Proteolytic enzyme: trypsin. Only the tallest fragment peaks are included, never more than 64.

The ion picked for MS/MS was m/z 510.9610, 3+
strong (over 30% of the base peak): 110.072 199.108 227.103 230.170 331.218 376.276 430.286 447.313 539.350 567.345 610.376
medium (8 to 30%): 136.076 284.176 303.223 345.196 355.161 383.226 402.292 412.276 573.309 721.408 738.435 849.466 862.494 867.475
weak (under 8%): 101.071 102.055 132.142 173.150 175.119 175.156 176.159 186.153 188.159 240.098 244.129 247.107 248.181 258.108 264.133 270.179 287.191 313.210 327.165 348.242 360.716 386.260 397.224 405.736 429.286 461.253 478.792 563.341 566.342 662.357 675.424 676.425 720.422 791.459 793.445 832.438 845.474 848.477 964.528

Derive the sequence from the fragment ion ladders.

Precursor neutral mass is 1529.861 Da (m/z 510.9610, charge state 3+).

y series | from C-terminus | start H2O + H+ (19.018):
y1 376.276: +357.258 = K(+229.16)
y2 447.313: +71.037 = A
y3 610.376: +163.063 = Y
y4 738.435: +128.059 = Q
y5 867.475: +129.040 = E
y6 964.528: +97.053 = P
Gap from the last y ion to MH+: 566.34 = a gap (residues unknown)

In the b series, reading runs from the N-terminus and begins at a proton (1.007):
b1 331.218: +330.211 = T with the terminal +229.16
b2 430.286: +99.068 = V
b3 567.345: +137.059 = H
b5 793.445: +226.100 = a gap, perhaps E + P

The peptide comes out as (+229.16)-TVHPEQYAK(+229.16), calculated mass 1529.861 Da.

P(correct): 0.99
Interpreted peaks: 376.276 is y1 | 447.313 is y2 | 610.376 is y3 | 738.435 is y4 | 867.475 is y5 | 964.528 is y6 | 331.218 is b1 | 430.286 is b2 | 567.345 is b3 | 284.176 is b3++ | 793.445 is b5 | 397.224 is b5++ | 461.253 is b6++ | 720.422 is y4-H2O | 721.408 is y4-NH3 | 849.466 is y5-H2O | 412.276 is b2-H2O | 303.223 is a1 | 402.292 is a2 | 539.350 is a3 | 199.108 is int. PE-CO | 227.103 is int. PE | 240.098 is int. EQ-H2O | 258.108 is int. EQ | 355.161 is int. PEQ | 101.071 is imm. Q | 102.055 is imm. E | 110.072 is imm. H | 136.076 is imm. Y | 230.170 is tag ion